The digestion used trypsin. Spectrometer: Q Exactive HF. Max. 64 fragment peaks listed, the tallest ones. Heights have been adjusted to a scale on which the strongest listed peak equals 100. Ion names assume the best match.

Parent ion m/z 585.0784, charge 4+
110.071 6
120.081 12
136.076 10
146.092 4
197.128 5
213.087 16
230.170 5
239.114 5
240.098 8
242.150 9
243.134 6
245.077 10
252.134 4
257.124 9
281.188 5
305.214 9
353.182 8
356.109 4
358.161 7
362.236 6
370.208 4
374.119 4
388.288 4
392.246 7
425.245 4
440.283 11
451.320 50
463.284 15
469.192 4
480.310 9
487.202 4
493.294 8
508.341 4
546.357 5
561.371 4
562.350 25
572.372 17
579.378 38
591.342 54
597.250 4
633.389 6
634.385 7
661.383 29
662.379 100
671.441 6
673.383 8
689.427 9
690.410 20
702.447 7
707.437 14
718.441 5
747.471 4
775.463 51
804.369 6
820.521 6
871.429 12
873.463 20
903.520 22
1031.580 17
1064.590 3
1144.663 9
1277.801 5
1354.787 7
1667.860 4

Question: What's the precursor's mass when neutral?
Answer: Applying (m/z − 1.00728) × 4 yields 2336.284 Da.

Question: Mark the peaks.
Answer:
- 242.150: int LQ
- 243.134: int LE
- 245.077: int ED
- 257.124: int QQ
- 305.214: tag ion
- 356.109: int EDE-18
- 358.161: int LED
- 370.208: int LQQ
- 374.119: int EDE
- 392.246: b1
- 451.320: y1
- 463.284: b2
- 487.202: int LEDE
- 561.371: y2-18
- 562.350: y2-17
- 579.378: y2
- 591.342: b3
- 634.385: a4
- 662.379: b4
- 689.427: y3-18
- 690.410: y3-17
- 707.437: y3
- 747.471: a5
- 775.463: b5
- 820.521: y4
- 903.520: b6
- 1031.580: b7
- 1064.590: y6
- 1144.663: b8

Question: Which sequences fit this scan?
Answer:
* [+304.2071]-SAQALQQLEDELQQK[+304.2071]: 99%